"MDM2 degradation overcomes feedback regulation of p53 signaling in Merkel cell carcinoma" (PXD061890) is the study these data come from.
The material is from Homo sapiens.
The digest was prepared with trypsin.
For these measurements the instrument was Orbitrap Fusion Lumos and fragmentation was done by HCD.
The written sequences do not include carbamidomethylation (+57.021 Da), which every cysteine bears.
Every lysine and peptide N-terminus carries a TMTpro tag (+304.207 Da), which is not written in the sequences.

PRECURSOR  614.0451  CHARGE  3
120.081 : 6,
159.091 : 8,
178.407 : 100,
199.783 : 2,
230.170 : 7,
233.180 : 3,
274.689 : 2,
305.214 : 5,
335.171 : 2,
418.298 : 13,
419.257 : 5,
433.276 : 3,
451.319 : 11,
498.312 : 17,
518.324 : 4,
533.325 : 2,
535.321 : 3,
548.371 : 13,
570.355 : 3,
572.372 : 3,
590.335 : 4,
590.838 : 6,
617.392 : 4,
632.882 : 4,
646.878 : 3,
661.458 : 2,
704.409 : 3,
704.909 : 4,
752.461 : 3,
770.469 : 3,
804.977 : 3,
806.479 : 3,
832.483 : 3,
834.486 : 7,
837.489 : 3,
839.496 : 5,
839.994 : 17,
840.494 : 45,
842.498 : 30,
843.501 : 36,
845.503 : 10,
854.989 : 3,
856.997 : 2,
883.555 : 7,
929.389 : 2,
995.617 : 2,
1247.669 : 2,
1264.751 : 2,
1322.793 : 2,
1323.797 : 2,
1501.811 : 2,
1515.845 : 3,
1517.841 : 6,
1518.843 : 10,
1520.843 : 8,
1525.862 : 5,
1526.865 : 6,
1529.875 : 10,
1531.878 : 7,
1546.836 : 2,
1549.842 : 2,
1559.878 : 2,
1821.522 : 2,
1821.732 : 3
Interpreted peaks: none made
Top hit: unassigned
Neutral mass: 1839.113 Da